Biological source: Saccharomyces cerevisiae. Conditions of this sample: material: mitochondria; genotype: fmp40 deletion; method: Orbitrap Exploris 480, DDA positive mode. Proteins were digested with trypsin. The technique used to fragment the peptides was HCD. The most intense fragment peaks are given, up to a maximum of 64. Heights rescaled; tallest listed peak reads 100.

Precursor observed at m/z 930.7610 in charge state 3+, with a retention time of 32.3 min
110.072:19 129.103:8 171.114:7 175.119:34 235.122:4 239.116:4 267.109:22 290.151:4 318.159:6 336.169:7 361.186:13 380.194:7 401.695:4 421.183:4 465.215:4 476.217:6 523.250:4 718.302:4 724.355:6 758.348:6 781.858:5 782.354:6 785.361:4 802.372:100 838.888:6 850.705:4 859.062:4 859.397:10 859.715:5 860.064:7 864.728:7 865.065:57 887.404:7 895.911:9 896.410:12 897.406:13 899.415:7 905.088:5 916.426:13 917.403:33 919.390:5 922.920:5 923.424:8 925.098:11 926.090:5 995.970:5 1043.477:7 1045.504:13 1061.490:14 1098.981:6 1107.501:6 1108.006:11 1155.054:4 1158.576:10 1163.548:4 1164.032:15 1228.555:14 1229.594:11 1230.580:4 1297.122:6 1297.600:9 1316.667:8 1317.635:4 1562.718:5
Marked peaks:
110.072: imm(H)
171.114: a2
175.119: y1
235.122: internal PH
239.116: internal HE-28
267.109: internal HE
290.151: y2
318.159: b3-18
336.169: b3
361.186: y3
380.194: internal HEI
401.695: y7^2
465.215: b4
476.217: y4
523.250: y9^2
724.355: y13^2
781.858: y14^2
782.354: y14^2 M+1
785.361: y7-17
802.372: y7
864.728: y23^3
917.403: y8
922.920: y17-18^2
923.424: y17-17^2
925.098: parent-17^3
1043.477: b19^2
1045.504: y9
1098.981: b20-17^2
1107.501: b20^2
1108.006: b20^2 M+1
1158.576: y10
1163.548: y21^2
1228.555: b11
1229.594: y11
1316.667: y12
1562.718: y14
Suggested sequence: TPHEIQEANSVDMSALKDPQTDADR, carrying a sodium ion in place of a proton (+21.982 Da) at an undetermined site
ID confidence: highly likely
From protein: Cytochrome b-c1 complex subunit Rieske, mitochondrial (RIP1, P08067)
Species: Saccharomyces cerevisiae